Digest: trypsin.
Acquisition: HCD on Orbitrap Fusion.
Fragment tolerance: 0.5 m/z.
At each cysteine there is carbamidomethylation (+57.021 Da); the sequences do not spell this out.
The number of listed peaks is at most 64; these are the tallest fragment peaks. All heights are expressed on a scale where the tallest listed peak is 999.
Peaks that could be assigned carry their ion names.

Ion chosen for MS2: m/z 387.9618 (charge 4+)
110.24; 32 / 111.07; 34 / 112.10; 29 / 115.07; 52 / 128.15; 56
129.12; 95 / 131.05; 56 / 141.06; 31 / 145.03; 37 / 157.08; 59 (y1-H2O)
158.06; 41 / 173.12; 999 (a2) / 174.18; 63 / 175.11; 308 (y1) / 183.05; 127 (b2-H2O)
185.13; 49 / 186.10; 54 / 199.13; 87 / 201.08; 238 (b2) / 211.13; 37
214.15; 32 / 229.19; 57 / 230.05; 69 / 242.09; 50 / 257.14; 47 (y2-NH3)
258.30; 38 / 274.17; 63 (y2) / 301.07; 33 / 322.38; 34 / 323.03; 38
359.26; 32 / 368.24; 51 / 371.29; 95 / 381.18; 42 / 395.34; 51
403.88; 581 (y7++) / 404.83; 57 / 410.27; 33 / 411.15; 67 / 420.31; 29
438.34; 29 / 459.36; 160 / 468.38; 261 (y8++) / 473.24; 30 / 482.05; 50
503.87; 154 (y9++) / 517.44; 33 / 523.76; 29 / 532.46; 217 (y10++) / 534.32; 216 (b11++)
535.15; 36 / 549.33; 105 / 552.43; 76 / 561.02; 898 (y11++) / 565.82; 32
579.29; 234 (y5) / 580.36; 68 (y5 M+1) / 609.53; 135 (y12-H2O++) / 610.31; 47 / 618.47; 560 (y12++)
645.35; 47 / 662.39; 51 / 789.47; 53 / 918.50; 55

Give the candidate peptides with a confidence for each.
SLLDGGAEARPAHVR
Certainty: secure, 99%

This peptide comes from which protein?
ATP-binding protein (N4G62_09355, A0ABU5LQQ9, Sphingomonas sanguinis), residues 156 to 170; it is shared, with other genes numbering 4.